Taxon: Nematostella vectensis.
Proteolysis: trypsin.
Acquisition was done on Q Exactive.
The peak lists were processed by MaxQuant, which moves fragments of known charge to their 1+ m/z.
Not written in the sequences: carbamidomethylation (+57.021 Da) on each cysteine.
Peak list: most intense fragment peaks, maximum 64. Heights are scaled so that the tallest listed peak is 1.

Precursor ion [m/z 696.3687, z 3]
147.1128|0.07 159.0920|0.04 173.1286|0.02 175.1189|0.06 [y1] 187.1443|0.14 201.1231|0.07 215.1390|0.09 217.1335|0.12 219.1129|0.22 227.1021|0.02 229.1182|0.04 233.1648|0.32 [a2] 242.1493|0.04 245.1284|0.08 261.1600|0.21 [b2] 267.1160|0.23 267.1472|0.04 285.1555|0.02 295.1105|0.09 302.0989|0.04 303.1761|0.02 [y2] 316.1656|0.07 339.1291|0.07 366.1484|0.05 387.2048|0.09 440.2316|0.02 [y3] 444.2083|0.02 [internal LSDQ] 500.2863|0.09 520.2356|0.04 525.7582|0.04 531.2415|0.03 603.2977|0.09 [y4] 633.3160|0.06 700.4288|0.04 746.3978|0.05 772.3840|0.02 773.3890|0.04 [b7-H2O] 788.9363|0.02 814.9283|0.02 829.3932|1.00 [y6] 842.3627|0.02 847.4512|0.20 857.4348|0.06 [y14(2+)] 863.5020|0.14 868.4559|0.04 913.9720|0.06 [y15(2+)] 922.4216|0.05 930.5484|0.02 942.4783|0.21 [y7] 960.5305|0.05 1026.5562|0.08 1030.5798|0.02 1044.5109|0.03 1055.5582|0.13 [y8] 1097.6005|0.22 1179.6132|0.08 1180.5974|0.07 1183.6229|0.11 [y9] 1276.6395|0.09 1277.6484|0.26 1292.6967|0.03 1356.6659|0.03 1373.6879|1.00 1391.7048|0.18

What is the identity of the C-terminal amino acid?
Arginine, i.e. R.

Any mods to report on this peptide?
No modifications to list.

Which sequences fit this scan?
1. FLLSDQSLQLLPEYHQR (confidence 0.99)

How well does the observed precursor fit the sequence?
Referenced to the computed m/z of 696.3689, the error is -0.2 ppm.

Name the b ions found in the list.
b2.

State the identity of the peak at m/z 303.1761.
m/z 303.1761: y2, the last 2 residues (QR), charge 1+.

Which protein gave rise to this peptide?
Uncharacterized protein (NEMVEDRAFT_v1g210670, A7SDN7), residues 754 to 770.